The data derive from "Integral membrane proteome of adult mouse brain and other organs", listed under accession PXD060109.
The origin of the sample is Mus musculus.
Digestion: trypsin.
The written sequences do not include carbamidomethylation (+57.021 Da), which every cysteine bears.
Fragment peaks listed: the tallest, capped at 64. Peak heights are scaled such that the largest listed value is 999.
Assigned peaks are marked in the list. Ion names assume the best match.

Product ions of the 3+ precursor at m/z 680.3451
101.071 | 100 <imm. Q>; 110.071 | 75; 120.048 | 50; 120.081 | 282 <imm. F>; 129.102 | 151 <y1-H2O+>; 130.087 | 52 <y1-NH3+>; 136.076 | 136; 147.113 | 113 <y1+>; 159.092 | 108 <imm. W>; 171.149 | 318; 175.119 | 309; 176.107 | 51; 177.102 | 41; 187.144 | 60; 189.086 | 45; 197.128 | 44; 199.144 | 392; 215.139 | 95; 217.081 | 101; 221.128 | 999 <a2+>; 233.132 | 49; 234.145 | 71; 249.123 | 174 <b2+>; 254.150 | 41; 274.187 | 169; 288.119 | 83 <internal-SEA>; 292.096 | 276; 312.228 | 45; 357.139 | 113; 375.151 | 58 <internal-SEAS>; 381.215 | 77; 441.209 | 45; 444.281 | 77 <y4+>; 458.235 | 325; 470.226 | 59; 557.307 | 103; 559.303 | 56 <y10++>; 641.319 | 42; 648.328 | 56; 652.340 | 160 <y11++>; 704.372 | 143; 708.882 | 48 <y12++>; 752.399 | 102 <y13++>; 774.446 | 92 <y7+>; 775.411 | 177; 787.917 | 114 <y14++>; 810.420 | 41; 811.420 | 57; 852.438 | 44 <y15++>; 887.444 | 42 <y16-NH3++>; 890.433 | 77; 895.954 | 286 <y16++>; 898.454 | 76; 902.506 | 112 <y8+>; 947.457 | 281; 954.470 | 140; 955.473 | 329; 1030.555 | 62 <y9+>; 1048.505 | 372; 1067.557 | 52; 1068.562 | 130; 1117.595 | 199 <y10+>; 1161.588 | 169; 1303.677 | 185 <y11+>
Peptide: TFSEASIWSQQSSRPSLK
Estimated confidence: very strong
Close rivals: n/a
Elemental formula: C89H139N25O30
Theoretical neutral mass: 2038.0120 Da
Share of listed intensity explained: 41%
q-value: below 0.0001
Taxon: Mus musculus
Order not fixed by the main ion series: T1-F2, S12-R14, P15-L17
Likely also present: SGM(+15.99)IGSGLCVFSK/2 at m/z 679.83, with y2+ (234.145) | b3+ (292.096) | y3+ (381.215) | y7+ (810.420) | y9+ (954.470) | y10+ (1067.557)